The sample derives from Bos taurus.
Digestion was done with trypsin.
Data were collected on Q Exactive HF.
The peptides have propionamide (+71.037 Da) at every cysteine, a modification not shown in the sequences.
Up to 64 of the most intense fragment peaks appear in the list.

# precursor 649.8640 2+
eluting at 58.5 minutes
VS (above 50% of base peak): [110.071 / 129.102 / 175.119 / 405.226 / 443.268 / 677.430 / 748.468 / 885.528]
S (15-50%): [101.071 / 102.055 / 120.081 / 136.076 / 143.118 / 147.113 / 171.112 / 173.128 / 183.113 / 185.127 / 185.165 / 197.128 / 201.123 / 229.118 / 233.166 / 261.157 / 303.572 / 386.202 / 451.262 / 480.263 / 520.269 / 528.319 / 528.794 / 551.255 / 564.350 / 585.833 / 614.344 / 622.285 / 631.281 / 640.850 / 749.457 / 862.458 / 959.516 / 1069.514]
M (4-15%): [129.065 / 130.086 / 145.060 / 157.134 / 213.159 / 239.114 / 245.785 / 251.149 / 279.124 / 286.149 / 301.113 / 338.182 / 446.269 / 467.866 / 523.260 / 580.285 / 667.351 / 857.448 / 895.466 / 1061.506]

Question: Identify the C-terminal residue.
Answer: Arginine, symbol R.

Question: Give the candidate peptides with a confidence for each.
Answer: AGN(+0.98)GIHAILLYR
Posterior probability: 0.99

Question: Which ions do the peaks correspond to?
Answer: y7++ 443.268; y6 748.468; y7 885.528; y1 175.119; Imm-H 110.071; y5 677.430; y10++ 585.833; y9++ 528.319; internal GI-CO 143.118; y4 564.350; a2 101.071; y11++ 614.344; internal GI 171.112; Imm-Y 136.076; b6 551.255; prec-H2O++ 640.850; b7 622.285; internal AI 185.127; y3 451.262; y2 338.182; a6 523.260; internal AI-CO 157.134; b2 129.065; b4 301.113; internal IH 251.149

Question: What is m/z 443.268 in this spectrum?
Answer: The signal at m/z 443.268 corresponds to y7++, namely the last 7 residues (HAILLYR), charge 2+.

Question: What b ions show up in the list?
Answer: b2, b4, b6 and b7.